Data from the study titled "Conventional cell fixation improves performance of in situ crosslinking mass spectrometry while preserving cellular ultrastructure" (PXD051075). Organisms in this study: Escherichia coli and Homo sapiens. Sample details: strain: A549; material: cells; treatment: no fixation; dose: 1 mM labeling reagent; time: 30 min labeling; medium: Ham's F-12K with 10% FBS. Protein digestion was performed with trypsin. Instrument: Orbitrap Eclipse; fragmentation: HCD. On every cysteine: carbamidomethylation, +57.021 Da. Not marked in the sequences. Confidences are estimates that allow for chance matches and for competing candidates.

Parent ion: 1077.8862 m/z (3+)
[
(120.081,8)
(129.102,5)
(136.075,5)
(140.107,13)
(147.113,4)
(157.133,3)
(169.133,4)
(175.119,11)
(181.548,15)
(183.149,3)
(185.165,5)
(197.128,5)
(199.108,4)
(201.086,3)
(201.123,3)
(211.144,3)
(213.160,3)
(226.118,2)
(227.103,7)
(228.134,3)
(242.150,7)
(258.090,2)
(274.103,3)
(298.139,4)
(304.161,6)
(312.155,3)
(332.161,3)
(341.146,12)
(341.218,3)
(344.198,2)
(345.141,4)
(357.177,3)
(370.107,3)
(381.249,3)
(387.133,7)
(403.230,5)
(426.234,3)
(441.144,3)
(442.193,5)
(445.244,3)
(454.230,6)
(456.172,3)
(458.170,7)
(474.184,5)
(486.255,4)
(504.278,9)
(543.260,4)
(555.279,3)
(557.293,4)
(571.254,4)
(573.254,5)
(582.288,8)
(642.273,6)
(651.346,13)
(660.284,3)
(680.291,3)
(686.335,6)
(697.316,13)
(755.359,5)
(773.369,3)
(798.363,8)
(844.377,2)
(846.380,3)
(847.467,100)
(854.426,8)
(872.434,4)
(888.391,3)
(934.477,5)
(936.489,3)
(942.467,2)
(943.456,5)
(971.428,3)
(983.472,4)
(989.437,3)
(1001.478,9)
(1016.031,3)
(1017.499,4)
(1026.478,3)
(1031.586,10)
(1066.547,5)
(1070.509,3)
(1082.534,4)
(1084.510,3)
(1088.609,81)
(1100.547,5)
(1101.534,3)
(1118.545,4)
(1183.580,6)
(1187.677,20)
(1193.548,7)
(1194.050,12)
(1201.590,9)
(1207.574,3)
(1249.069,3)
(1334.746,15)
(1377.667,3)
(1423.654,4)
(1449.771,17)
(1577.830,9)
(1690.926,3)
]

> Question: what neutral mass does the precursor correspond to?
Multiplying (m/z − 1.00728) by 3 gives a neutral mass of 3230.637 Da.

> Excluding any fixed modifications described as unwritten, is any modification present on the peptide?
Yes, the following: propionylation on K22.

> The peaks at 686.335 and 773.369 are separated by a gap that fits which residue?
Difference 87.034, in line with serine (S) (residue mass 87.032).

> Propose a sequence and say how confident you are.
IVSGEAESVEVTPENLQDFVGK[Propionyl]PVFTVER - 90%

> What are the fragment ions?
175.119 (y1), 304.161 (y2), 403.230 (y3), 504.278 (y4), 651.346 (y5), 847.467 (y7), 1031.586 (y8), 1088.609 (y9), 1187.677 (y10), 1334.746 (y11), 1449.771 (y12), 1577.830 (y13), 1690.926 (y14), 1016.031 (y17^2), 1066.547 (y18^2), 213.160 (b2), 486.255 (b5), 557.293 (b6), 686.335 (b7), 773.369 (b8), 872.434 (b9), 1001.478 (b10), 1100.547 (b11), 1201.590 (b12), 755.359 (b8-H2O), 854.426 (b9-H2O), 983.472 (b10-H2O), 1082.534 (b11-H2O), 1183.580 (b12-H2O), 185.165 (a2), 169.133 (int(PV-CO)), 197.128 (int(PV)), 199.108 (int(TP)), 201.086 (int(EA)), 201.123 (int(VT)), 227.103 (int(PE)), 228.134 (int(NL)), 242.150 (int(LQ)), 274.103 (int(SGE)), 341.146 (int(PEN)), 341.218 (int(VGK[Propionyl])), 344.198 (int(PVF)), 345.141 (int(SGEA)), 357.177 (int(ENL)), 381.249 (int(K[Propionyl]PV)), 442.193 (int(TPEN)), 445.244 (int(PVFT)), 454.230 (int(PENL)), 582.288 (int(PENLQ)), 697.316 (int(PENLQD)), 120.081 (imm F)

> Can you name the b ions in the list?
b2, b5, b6, b7, b8, b9, b10, b11 and b12.

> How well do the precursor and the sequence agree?
The deviation from the calculated m/z of 1077.8855 is +0.6 ppm.

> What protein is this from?
Lon protease homolog, mitochondrial (LONP1, P36776, Homo sapiens), residues 727 to 755.

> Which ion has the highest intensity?
What appears at m/z 847.467 is y7, namely the last 7 residues (PVFTVER), charge 1+.